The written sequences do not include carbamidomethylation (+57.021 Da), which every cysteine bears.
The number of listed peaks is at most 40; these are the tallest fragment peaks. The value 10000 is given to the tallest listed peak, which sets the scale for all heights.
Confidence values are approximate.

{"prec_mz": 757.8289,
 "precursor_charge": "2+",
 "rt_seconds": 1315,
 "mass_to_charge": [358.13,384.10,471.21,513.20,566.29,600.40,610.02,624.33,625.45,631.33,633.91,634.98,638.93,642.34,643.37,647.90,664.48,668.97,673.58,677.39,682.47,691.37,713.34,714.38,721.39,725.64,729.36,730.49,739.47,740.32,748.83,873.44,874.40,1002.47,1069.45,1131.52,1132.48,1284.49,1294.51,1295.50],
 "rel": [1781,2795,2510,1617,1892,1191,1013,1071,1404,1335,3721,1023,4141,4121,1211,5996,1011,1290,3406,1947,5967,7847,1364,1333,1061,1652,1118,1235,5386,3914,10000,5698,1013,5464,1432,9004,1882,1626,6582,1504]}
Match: TENTGKEIEEYSD [99%]
Mods: none | Elemental formula: C62H95N15O29 | Mass error: +0.8 ppm | Explained intensity: 59% | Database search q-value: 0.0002 | Neutral mass: 1513.643 Da | Residues whose order the peaks leave open: T1-E2, N3-T4, G5-K6, E7-I8
Annotation:
384.10 y3
513.20 y4
566.29 b10 2+
631.33 b6
642.34 y5
643.37 y5 13C
647.90 b11 2+
691.37 b12 2+
748.83 precursor-H2O 2+
873.44 b8
874.40 b8 13C
1002.47 b9
1069.45 y9
1131.52 b10
1132.48 b10 13C
1284.49 y11
1294.51 b11
1295.50 b11 13C

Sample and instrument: Sample conditions: run type: standard; material: synthetic tryptic peptide pool. Setup: Orbitrap Fusion ETD, CID. Fragments were measured at unit resolution, so match them within 0.5 m/z. Material: synthetic peptides.